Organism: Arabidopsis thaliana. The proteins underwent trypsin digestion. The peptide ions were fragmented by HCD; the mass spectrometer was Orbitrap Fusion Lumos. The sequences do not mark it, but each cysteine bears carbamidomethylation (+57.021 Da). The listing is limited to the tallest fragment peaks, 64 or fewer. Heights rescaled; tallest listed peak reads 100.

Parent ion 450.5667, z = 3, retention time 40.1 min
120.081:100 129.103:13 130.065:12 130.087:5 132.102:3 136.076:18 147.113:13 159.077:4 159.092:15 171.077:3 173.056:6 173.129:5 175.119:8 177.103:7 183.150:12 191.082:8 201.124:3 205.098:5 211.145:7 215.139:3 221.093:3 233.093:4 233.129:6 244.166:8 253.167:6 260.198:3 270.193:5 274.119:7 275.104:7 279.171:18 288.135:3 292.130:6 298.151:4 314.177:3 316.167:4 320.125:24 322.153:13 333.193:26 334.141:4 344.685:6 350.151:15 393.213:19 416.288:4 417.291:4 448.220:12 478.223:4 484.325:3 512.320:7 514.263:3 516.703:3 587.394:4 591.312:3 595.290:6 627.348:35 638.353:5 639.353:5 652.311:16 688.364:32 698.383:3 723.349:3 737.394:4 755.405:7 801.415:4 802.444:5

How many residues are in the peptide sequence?
A total of 11 residues.

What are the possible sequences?
IRLEDAGFDWK, probability 99%

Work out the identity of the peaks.
120.081 [F immonium], 627.348 [b(5)], 333.193 [y(2)], 320.125 [int GFD], 652.311 [y(5)], 159.092 [W immonium], 129.103 [y(1)-18], 147.113 [y(1)], 448.220 [y(3)], 177.103 [int GF-28], 755.405 [b(7)], 512.320 [b(4)], 595.290 [y(4)], 253.167 [b(2)-17], 130.087 [y(1)-17], 205.098 [int GF], 270.193 [b(2)], 298.151 [y(4)(2+)], 316.167 [y(2)-17], 737.394 [b(7)-18], 698.383 [b(6)], 514.263 [int RLED], 314.177 [b(5)(2+)], 484.325 [a(4)], 723.349 [y(6)]

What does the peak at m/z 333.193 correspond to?
That peak, m/z 333.193, is y(2): the last 2 residues (WK), charge 1+.

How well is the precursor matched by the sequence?
A theoretical m/z of 450.5665 puts the error at +0.5 ppm.